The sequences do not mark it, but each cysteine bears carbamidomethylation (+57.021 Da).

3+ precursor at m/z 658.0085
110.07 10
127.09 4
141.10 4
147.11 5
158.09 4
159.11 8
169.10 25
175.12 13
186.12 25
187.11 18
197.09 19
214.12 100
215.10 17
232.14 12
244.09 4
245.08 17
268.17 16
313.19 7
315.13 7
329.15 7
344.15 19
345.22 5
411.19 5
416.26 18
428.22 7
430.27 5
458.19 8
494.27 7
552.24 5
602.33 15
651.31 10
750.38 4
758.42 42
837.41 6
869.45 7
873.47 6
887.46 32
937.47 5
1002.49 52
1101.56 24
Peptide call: VSVPTHSEVVGDASLTM(ox)VK
Reliability: fairly high
Formula: C84H142N22O30S
Mass error: +2.7 ppm
Cleavages seen: 4 of 18
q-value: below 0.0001
Taxon: Felis catus
Measured neutral mass: 1971.004 Da
Order taken from the database: V1-S2, V3-E8, G11-V18
Explained peaks: 110.07 immonium H; 147.11 y1; 159.11 a2; 169.10 b2-H2O; 187.11 b2; 268.17 b3-H2O; 430.27 y4-CH4SO; 837.41 b8; 873.47 y9-CH4SO; 937.47 y9
Apparently also in the isolation window: VNVDEVGGEALGR, 2+, precursor 657.84. Ions: 175.12 y1; 214.12 b2; 232.14 y2; 313.19 b3; 345.22 y3; 416.26 y4; 428.22 b4; 602.33 y6; 758.42 y8; 887.46 y9; 1002.49 y10; 1101.56 y11

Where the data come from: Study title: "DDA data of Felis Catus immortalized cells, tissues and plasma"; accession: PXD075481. In terms of species, the sample is from Felis catus. Tissue homogenized in 8 M urea, reduced (TCEP), alkylated (iodoacetamide), trypsin digested, C18 cleaned; nanoLC DDA on Q Exactive HF, mostly 4 h gradients, three replicate runs per tissue. The sample: material: brain tissue; health: healthy. The peptides result from digestion with trypsin. Run on Q Exactive HF, fragmented with HCD.